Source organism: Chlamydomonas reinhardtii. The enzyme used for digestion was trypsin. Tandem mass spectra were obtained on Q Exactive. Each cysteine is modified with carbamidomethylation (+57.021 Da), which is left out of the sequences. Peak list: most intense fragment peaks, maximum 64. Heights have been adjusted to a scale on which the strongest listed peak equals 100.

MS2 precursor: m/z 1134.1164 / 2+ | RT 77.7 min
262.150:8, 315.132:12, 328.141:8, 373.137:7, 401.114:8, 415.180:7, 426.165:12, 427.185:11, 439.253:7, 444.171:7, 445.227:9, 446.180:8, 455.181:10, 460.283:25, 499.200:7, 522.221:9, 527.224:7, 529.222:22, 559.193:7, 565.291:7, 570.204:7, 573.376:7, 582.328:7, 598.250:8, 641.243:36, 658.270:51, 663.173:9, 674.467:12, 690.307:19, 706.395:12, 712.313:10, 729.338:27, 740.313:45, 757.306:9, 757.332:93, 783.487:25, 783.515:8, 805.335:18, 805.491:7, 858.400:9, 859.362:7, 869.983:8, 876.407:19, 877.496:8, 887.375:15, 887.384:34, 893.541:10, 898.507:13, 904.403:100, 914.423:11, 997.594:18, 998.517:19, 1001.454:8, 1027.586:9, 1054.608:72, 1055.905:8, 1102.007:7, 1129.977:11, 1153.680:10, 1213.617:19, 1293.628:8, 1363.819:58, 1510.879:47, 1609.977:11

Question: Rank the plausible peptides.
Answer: DVAENEVFPLVGVDPLIEIAK (very strong)

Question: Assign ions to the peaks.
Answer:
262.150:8 unknown, 315.132:12 internal AEN, 328.141:8 unknown, 373.137:7 internal ENE, 401.114:8 unknown, 415.180:7 b4, 426.165:12 unknown, 427.185:11 unknown, 439.253:7 internal DPLI, 444.171:7 internal AENE, 445.227:9 unknown, 446.180:8 unknown, 455.181:10 unknown, 460.283:25 y4, 499.200:7 unknown, 522.221:9 unknown, 527.224:7 unknown, 529.222:22 b5, 559.193:7 unknown, 565.291:7 unknown, 570.204:7 unknown, 573.376:7 unknown, 582.328:7 unknown, 598.250:8 unknown, 641.243:36 b6-17, 658.270:51 b6, 663.173:9 unknown, 674.467:12 unknown, 690.307:19 unknown, 706.395:12 unknown, 712.313:10 unknown, 729.338:27 a7, 740.313:45 b7-17, 757.306:9 unknown, 757.332:93 b7, 783.487:25 y7, 783.515:8 unknown, 805.335:18 unknown, 805.491:7 y15(2+), 858.400:9 unknown, 859.362:7 unknown, 869.983:8 unknown, 876.407:19 a8, 877.496:8 unknown, 887.375:15 b8-17, 887.384:34 unknown, 893.541:10 unknown, 898.507:13 y8, 904.403:100 b8, 914.423:11 unknown, 997.594:18 y9, 998.517:19 unknown, 1001.454:8 b9, 1027.586:9 unknown, 1054.608:72 y10, 1055.905:8 unknown, 1102.007:7 unknown, 1129.977:11 unknown, 1153.680:10 y11, 1213.617:19 b11, 1293.628:8 unknown, 1363.819:58 y13, 1510.879:47 y14, 1609.977:11 y15

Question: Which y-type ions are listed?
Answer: y4, y7, y8, y9, y10, y11, y13, y14 and y15.

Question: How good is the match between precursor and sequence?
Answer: The calculated m/z comes out at 1134.1121, for an error of +3.8 ppm.

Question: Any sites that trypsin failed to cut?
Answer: No site was missed.